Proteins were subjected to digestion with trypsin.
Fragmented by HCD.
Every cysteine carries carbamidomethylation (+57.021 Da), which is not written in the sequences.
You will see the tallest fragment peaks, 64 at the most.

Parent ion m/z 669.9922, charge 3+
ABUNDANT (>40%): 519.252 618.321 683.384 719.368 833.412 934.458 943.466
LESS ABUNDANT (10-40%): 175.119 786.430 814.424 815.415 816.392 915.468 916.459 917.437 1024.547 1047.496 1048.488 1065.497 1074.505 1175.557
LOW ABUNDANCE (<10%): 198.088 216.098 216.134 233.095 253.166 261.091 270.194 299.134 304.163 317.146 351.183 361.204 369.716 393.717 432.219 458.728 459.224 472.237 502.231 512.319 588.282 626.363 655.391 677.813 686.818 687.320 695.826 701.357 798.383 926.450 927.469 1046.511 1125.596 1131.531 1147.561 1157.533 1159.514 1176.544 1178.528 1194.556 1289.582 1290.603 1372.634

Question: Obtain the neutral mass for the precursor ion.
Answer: 2006.955 Da, i.e. (m/z − 1.00728) × 3.

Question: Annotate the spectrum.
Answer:
- y1, 175.12
- y2, 304.16
- y3, 432.22
- y4, 519.25
- y5, 618.32
- y6, 719.37
- y7, 833.41
- y8, 934.46
- y9, 1065.50
- b2, 270.19
- b4, 512.32
- b5, 626.36
- b6, 683.38
- b7, 814.42
- b8, 943.47
- b8^2+, 472.24
- b9, 1074.51
- b10, 1175.56
- b10^2+, 588.28
- b12^2+, 695.83
- y4-NH3, 502.23
- y6-H2O, 701.36
- y6-H2O^2+, 351.18
- y7-NH3, 816.39
- y8-H2O^2+, 458.73
- y8-NH3^2+, 459.22
- y9-H2O, 1047.50
- b2-NH3, 253.17
- b12-H2O, 1372.63
- b12-H2O^2+, 686.82
- b12-NH3^2+, 687.32
- a6, 655.39
- a7, 786.43
- a8, 915.47
- a9, 1046.51
- a10, 1147.56
- TN-H2O internal, 198.09
- TN internal, 216.10
- MT internal, 233.10
- ME internal, 261.09
- TNT-H2O internal, 299.13
- TNT internal, 317.15

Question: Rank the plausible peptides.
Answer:
1) IRIENGMEMTNTVSQER 0.99

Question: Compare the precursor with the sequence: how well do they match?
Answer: The m/z should be 669.9911 in theory, so the error is +1.7 ppm.

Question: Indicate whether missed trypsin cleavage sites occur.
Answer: 1, namely after R2.

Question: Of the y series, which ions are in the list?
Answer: y1, y2, y3, y4, y5, y6, y7, y8 and y9.

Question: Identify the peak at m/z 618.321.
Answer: The peak at m/z 618.321 is assigned to y5, which represents the last 5 residues (VSQER), charge 1+.